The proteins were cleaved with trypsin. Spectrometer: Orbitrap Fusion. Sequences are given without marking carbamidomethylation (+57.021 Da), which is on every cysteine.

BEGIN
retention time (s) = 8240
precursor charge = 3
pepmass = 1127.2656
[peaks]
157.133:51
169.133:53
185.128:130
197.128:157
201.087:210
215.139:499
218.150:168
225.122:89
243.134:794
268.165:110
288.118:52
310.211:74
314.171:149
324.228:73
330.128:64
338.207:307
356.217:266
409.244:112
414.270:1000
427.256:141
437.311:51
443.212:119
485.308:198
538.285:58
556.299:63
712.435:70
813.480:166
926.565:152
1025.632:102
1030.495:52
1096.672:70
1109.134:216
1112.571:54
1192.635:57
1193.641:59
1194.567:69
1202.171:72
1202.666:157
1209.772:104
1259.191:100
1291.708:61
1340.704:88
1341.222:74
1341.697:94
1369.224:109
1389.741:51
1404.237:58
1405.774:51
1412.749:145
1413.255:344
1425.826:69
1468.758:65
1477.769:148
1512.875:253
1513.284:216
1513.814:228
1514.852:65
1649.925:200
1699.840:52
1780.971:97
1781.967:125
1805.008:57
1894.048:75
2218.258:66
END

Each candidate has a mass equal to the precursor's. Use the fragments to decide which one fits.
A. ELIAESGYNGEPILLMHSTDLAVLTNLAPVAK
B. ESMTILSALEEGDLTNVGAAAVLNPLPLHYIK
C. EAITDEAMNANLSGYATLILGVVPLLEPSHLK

A = ELIAESGYNGEPILLMHSTDLAVLTNLAPVAK.

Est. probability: 99%
Matched peaks: [(414.27, "y4"), (243.13, "b2"), (215.14, "a2"), (1413.26, "y27 2+ M+1"), (338.21, "b3-H2O"), (356.22, "b3"), (1512.88, "y15"), (1109.13, "y21 2+"), (201.09, "int. AE"), (1649.93, "y16"), (485.31, "y5"), (218.15, "y2"), (813.48, "y8"), (1202.67, "y23 2+ M+1"), (197.13, "int. PV"), (926.57, "y9"), (314.17, "int. IAE"), (1412.75, "y27 2+"), (427.26, "b4"), (185.13, "int. IA"), (1781.97, "y17 M+1"), (409.24, "b4-H2O"), (268.17, "int. APV"), (1369.22, "y26 2+"), (1209.77, "y12"), (1025.63, "y10"), (1259.19, "y24 2+"), (1780.97, "y17"), (225.12, "b2-H2O"), (1340.70, "y25 2+"), (1894.05, "y18"), (324.23, "int. PIL"), (1202.17, "y23 2+"), (712.44, "y7"), (1096.67, "y11"), (1425.83, "y14"), (556.30, "b5"), (1193.64, "y23-NH3 2+"), (1404.24, "y27-NH3 2+"), (538.29, "b5-H2O"), (169.13, "int. PV-CO"), (288.12, "int. AES"), (157.13, "int. IA-CO"), (437.31, "int. PILL")]